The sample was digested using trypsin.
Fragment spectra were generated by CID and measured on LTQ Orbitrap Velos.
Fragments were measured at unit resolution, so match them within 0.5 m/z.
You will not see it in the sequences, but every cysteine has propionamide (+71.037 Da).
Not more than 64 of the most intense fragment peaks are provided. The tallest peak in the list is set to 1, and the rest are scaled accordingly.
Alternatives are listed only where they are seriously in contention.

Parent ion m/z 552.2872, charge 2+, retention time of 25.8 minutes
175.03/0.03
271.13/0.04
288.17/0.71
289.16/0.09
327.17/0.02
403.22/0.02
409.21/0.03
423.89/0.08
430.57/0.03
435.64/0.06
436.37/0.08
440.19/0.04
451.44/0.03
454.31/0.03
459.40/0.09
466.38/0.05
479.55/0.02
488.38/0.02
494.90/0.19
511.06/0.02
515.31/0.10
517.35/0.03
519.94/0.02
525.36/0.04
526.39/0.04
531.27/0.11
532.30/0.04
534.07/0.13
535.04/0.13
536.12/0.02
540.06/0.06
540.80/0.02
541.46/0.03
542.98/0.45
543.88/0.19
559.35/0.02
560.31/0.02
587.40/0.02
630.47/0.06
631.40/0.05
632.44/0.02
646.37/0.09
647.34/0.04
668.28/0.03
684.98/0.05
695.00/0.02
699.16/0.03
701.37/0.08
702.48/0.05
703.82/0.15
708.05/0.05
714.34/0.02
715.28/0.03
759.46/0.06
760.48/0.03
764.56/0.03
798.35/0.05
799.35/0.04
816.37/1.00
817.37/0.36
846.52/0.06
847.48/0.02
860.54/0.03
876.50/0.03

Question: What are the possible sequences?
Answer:
#1 DAASLDKDLR (0.99)

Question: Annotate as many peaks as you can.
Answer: y(2) (288.17) | b(4)-H2O (327.17) | y(3) (403.22) | y(7)++ (423.89) | b(5)-H2O (440.19) | y(8)++ (459.40) | y(9)++ (494.90) | y(4) (531.27) | y(4) iso1 (532.30) | precursor-H2O++ (542.98) | y(5) (646.37) | y(5) iso1 (647.34) | b(7) (701.37) | y(6) (759.46) | y(6) iso1 (760.48) | b(8)-H2O (798.35) | b(8) (816.37) | b(8) iso1 (817.37) | y(7) (846.52) | y(7) iso1 (847.48)

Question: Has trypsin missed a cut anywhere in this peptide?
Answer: 1, C-terminal to K7.

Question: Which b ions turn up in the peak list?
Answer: b7 and b8.

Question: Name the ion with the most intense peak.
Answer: You are looking at b(8) at m/z 816.37, which corresponds to the first 8 residues (DAASLDKD), charge 1+.